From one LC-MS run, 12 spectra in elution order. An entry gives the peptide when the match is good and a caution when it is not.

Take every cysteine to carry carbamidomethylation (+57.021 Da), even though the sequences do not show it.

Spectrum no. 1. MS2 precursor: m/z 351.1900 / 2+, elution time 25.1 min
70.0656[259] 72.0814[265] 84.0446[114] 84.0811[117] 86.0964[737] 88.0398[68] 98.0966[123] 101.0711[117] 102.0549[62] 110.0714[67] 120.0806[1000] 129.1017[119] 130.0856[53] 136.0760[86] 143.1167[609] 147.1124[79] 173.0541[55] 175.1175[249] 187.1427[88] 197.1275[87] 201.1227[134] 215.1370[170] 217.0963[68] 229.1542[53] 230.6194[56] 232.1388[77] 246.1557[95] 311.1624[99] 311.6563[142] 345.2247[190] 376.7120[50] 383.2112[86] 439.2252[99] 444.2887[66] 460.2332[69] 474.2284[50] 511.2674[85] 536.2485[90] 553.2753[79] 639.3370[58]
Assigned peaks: no ion series assigned
First choice: unassigned
Observed mass: 700.365 Da

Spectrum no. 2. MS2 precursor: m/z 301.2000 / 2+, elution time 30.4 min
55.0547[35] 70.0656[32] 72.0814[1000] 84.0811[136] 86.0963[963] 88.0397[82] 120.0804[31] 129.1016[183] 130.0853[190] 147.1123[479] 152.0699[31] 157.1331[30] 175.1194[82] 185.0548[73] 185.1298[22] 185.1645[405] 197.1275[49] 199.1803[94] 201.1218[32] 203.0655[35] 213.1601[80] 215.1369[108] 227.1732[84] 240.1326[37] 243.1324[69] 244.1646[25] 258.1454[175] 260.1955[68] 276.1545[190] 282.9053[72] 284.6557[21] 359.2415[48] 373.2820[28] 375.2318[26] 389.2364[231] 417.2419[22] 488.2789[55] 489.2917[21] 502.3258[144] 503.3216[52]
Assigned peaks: no ion series assigned
First choice: none found
Observed mass: 600.385 Da

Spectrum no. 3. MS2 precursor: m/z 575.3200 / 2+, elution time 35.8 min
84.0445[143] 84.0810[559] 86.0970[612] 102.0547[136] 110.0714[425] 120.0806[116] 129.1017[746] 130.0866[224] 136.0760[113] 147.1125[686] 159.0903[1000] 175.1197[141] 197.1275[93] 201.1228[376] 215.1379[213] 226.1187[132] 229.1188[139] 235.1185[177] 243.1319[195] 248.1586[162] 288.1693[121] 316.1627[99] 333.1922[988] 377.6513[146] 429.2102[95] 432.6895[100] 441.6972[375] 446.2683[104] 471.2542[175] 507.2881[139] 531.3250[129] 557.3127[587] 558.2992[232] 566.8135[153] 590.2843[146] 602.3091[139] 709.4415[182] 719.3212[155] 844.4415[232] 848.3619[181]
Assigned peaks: no ion series assigned
First choice: unassigned
Observed mass: 1148.625 Da

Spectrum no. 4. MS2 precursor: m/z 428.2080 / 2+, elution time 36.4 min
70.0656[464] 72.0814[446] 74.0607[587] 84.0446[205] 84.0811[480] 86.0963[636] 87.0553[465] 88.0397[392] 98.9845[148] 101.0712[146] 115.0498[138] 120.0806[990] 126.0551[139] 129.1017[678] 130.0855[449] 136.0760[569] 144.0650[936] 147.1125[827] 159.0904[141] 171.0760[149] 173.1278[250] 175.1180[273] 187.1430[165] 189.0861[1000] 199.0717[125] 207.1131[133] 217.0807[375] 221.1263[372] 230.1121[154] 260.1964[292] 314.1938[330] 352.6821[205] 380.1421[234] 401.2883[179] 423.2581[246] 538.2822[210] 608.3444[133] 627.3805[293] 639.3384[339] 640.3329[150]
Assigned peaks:
  147.1125 y1
  260.1964 y2
  423.2581 y3
  538.2822 y4
  639.3384 y5
  217.0807 b2
  129.1017 y1-H2O
  130.0855 y1-NH3
  199.0717 b2-H2O
  88.0397 a1
  189.0861 a2
  380.1421 int TDY
  74.0607 T immonium
  84.0811 K-NH3 immonium
  86.0963 L/I immonium
  136.0760 Y immonium
First choice: DTTDYLK (strong, 90%)
PTMs: none; Molecular formula: C37H58N8O15; Mass error: -0.8 ppm; Intensity explained: 51%; Observed mass: 854.401 Da; Stretches of unproven order: D1-T2

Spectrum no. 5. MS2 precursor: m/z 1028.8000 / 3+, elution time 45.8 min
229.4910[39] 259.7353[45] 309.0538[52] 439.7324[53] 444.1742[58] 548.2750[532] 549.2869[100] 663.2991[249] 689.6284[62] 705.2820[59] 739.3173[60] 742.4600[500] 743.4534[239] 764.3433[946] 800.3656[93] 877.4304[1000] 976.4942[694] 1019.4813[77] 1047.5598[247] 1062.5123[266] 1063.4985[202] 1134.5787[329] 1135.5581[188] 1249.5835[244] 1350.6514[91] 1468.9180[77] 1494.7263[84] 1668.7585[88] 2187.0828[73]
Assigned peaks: no ion series assigned
First choice: no confident match
Observed mass: 3083.378 Da

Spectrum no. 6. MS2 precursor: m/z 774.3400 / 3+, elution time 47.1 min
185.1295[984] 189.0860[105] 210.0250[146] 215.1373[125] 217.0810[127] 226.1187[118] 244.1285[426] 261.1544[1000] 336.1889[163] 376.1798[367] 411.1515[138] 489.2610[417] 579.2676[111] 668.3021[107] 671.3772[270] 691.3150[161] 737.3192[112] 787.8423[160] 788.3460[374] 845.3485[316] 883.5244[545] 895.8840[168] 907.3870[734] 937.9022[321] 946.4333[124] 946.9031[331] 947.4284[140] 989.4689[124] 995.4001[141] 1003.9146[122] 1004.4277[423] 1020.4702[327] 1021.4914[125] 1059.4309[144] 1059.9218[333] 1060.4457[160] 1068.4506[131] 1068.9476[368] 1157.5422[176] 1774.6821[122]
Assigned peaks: no ion series assigned
First choice: no reliable match
Observed mass: 2319.998 Da

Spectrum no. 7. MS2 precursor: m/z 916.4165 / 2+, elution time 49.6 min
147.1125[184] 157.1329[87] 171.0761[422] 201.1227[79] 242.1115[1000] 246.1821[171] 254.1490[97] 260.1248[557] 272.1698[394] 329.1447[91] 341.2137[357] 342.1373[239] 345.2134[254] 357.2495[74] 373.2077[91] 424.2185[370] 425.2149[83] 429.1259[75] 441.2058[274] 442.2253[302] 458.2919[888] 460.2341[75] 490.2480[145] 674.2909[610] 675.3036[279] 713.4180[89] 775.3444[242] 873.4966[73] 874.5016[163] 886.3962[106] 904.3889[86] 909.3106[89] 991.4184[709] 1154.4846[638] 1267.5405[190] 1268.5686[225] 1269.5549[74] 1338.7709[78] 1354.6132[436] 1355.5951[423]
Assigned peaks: no ion series assigned
First choice: no peptide assigned
Observed mass: 1830.818 Da

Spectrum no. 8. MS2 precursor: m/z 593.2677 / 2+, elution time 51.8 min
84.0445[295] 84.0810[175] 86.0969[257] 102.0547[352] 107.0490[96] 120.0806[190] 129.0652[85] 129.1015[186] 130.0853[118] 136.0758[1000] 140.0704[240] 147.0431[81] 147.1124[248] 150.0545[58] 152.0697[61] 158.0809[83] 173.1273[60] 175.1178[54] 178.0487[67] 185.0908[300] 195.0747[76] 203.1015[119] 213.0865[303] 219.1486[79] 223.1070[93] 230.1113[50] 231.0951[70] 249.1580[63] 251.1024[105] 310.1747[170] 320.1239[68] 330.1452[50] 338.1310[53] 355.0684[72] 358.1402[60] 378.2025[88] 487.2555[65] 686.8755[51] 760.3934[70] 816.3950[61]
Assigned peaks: no ion series assigned
First choice: not identified
Observed mass: 1184.521 Da

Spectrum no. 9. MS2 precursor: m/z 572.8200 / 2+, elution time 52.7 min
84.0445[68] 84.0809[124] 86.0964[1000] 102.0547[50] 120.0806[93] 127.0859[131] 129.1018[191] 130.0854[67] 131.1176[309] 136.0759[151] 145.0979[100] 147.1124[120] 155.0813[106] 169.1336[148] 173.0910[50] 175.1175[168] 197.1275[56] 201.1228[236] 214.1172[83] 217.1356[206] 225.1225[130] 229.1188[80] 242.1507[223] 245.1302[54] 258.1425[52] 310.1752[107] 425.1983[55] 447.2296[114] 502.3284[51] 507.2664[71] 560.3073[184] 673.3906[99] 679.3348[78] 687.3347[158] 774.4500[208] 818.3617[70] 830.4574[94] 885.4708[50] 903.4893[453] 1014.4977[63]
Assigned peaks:
  175.1175 y1
  447.2296 y4
  560.3073 y5
  673.3906 y6
  774.4500 y7
  903.4893 y8
  242.1507 b2
  885.4708 y8-H2O
  507.2664 y9-H2O^2+
  225.1225 b2-NH3
  84.0445 E-H2O immonium
  86.0964 L/I immonium
  102.0547 E immonium
First choice: LQETLLNSAR (strong, 95%)
PTMs: none; Molecular formula: C48H85N15O17; Mass error: +0.6 ppm; Intensity explained: 48%; Observed mass: 1143.625 Da; Stretches of unproven order: L1-Q2, N7-A9

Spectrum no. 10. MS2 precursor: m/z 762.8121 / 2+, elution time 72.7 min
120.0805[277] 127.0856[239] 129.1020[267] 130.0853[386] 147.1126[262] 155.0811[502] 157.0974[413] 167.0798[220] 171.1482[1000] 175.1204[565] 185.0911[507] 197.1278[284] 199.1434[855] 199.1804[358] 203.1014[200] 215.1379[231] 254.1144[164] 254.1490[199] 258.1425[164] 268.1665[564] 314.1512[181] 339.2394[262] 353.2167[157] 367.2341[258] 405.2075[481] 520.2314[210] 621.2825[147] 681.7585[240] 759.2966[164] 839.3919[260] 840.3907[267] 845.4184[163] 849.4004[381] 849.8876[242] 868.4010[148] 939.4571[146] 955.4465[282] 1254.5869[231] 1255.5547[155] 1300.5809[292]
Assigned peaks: no ion series assigned
First choice: no confident match
Observed mass: 1523.610 Da

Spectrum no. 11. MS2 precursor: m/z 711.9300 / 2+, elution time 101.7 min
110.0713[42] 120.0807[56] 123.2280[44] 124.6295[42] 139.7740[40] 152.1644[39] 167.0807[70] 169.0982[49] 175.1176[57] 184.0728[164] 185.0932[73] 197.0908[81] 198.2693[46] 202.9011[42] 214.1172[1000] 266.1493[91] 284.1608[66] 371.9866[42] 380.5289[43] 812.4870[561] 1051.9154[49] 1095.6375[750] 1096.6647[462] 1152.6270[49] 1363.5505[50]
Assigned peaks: no ion series assigned
First choice: unidentified
Observed mass: 1421.845 Da

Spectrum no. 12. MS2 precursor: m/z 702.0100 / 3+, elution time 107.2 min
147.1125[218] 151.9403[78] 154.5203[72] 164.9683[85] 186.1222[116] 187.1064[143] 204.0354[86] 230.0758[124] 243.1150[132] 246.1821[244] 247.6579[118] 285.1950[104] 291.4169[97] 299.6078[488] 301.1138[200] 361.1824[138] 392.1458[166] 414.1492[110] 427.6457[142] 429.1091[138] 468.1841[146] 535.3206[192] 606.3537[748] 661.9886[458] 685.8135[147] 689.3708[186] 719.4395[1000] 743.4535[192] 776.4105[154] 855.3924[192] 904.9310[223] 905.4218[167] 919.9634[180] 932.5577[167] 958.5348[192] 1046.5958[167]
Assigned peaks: no ion series assigned
First choice: not identified
Observed mass: 2103.008 Da

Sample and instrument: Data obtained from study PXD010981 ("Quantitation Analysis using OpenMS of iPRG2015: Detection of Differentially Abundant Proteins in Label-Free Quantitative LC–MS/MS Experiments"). The biological source of the sample is Saccharomyces cerevisiae. Experimental condition: strain: S288c (ATCC 204508); material: tryptic digest of whole cells with spiked-in protein digests; spike-in mixture: sample 1. The peptides come from proteins digested with trypsin. MS2 spectra: HCD, acquired on Q Exactive.